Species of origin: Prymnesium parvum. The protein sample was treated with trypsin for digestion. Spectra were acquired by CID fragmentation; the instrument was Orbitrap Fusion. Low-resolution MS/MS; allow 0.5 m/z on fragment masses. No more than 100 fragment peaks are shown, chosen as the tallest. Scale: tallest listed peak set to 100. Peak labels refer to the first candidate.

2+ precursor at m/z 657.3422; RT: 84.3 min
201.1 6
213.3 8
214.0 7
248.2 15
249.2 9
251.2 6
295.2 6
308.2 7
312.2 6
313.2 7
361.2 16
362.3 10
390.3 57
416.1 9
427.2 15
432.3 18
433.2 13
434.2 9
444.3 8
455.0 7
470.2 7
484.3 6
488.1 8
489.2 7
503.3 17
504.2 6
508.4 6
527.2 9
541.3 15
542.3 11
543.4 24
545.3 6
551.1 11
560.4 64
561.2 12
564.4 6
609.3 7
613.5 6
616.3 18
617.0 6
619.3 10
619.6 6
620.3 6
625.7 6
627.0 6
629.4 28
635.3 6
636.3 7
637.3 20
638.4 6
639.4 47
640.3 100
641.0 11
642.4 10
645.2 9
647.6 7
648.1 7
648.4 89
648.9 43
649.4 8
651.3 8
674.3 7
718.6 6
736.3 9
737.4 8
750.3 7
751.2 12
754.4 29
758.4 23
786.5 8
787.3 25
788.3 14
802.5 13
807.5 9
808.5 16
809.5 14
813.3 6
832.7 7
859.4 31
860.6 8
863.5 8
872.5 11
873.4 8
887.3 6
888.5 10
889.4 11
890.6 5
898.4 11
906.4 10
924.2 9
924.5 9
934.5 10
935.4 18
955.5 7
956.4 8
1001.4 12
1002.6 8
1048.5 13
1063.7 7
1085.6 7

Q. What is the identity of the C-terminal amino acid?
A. It is arginine (R).

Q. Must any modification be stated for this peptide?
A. None.

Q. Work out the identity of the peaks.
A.
390.3: y3
503.3: y4
560.4: y5
758.4: y7
859.4: y8
251.2: b2
308.2: b3
754.4: b7
924.5: b9
642.4: y6-NH3
637.3: b6-H2O
736.3: b7-H2O
906.4: b9-H2O
427.2: a4
648.4: precursor-H2O^2+
504.2: y4 13C
561.2: y5 13C
638.4: b6-H2O 13C
860.6: y8 13C

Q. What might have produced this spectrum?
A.
  SYGFTVVGISQR - 0.99

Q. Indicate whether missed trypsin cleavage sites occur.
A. No missed sites.

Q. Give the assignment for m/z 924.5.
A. The ion b9 accounts for m/z 924.5: the first 9 residues (SYGFTVVGI), charge 1+.